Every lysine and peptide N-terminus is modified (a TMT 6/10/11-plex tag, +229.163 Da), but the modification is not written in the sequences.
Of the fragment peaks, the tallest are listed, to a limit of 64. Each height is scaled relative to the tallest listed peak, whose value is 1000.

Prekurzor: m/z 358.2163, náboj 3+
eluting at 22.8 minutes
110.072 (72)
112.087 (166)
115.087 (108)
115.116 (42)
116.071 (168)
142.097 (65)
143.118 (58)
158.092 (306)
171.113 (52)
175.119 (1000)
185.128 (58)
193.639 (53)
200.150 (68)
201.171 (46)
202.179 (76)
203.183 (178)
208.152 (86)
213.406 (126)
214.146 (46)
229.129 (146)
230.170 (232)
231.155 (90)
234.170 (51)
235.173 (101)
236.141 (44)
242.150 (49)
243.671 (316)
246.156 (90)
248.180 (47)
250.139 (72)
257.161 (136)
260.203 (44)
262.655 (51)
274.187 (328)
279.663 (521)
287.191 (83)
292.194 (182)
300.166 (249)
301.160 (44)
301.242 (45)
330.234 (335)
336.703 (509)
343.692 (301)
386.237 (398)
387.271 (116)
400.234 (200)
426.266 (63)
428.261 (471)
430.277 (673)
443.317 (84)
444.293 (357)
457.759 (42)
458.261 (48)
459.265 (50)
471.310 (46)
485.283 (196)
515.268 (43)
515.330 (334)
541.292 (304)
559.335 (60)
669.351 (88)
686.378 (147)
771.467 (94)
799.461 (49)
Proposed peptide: RGDAGIVR
Confidence: 0.99
Modified residues: only the fixed ones | Formula: C42[13C]4H82N15[15N]O13 | Theoretical neutral mass: 1071.6352 Da | Error: -7.5 ppm | Explained intensity: 46% | Bond coverage: 6 of 7 | Protein: Obscurin (OBSCN, A0A9L0SKN7) | Position in protein: 2858-2865 | Precursor neutral mass: 1071.627 Da | Residues whose order the peaks leave open: G2-D3
Peaks accounted for: 112.09 = imm R-NH3, 143.12 = GI-CO internal, 158.09 = y(1)-NH3+, 171.11 = GI internal, 175.12 = y(1)+, 193.64 = b(1)++, 230.17 = intact tag, 242.15 = AGI internal, 257.16 = y(2)-NH3+, 274.19 = y(2)+, 279.66 = b(3)++, 343.69 = b(5)++, 387.27 = y(3)+, 400.23 = b(6)++, 426.27 = b(2)-NH3+, 444.29 = y(4)+, 515.33 = y(5)+, 541.29 = b(3)-NH3+, 669.35 = b(5)-NH3+, 686.38 = b(5)+, 771.47 = a(6)+, 799.46 = b(6)+

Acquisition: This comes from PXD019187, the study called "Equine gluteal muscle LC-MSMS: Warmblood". Sample: Equus caballus. The study asks which molecular changes drive myofibrillar myopathy (MFM) in Warmblood horses. Gluteus medius biopsies from 5 MFM and 4 control Warmblood horses were profiled by TMT10 quantitative proteomics alongside a separate mRNA-seq dataset. Conditions of this sample: strain: Warmblood; material: gluteus medius muscle; mixed groups: myofibrillar myopathy and control horses in one TMT10 set; extract: RIPA buffer protein extract, tryptic peptides. Enzyme used for proteolysis: trypsin. Note that the instrument was Q Exactive HF.